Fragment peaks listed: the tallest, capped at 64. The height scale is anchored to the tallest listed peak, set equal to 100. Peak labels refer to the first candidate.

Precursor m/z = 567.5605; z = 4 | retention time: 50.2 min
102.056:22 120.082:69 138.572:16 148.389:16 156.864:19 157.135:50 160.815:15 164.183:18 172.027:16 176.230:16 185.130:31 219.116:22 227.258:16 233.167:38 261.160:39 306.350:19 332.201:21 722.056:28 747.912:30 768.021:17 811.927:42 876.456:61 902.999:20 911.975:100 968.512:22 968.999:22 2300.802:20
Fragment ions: 102.06 [imm. E] | 120.08 [imm. F] | 157.14 [int(AL-CO)] | 185.13 [int(AL)] | 219.12 [int(FA)] | 233.17 [a2] | 261.16 [b2] | 332.20 [b3] | 811.93 [y14++] | 876.46 [y15++] | 911.98 [y16++] | 968.51 [y17++]
Sequences that fit:
1. IFALAEEAERALEELQGLHK, probability 0.90
Mods: none
Monoisotopic mass: 2266.1957 Da
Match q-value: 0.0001
Species: Acididesulfobacillus acetoxydans
Order taken from the database: I1-F2, E7-K20

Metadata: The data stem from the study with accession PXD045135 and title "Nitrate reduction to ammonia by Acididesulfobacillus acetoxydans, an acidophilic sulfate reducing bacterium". Sample species: Acididesulfobacillus acetoxydans. The sample: strain: DSM 29876; material: cells; medium: anoxic basal medium with glycerol and yeast extract; time: mid-exponential phase; treatment: nitrate as electron acceptor (20 mM nitrate). The proteins were cleaved with trypsin. Precursors were fragmented using HCD; instrument: Orbitrap Exploris 480.